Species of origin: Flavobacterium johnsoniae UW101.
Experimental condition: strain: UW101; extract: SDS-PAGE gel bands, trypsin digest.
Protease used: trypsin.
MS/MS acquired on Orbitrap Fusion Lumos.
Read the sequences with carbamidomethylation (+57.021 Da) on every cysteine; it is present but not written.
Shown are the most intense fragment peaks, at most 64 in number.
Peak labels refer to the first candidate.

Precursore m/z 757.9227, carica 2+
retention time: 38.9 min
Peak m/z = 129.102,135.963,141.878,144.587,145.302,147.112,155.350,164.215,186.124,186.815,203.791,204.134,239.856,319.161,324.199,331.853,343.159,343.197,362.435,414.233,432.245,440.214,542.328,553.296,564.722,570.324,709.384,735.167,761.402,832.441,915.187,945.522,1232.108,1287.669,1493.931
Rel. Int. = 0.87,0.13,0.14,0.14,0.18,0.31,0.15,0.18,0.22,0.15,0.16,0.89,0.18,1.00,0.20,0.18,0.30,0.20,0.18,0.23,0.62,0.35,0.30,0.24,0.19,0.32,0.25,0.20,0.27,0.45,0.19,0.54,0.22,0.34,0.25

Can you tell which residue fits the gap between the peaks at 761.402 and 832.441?
Taking the difference yields 71.039, in agreement with alanine (A), residue mass 71.037.

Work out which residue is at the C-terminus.
Lysine, written K.

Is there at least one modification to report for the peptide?
Modified: yes (deamidation on N12).

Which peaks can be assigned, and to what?
147.112 is y1, 204.134 is y2, 319.161 is y3, 432.245 is y4, 761.402 is y7, 832.441 is y8, 945.522 is y9, 1287.669 is y12, 343.197 is b3, 570.324 is b5, 129.102 is y1-H2O, 186.124 is y2-H2O, 414.233 is y4-H2O, 440.214 is b4-NH3, 553.296 is b5-NH3, 542.328 is a5, 343.159 is internal DNI

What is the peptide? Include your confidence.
{"KVDNIIATIDLN(+0.98)GK": 0.99}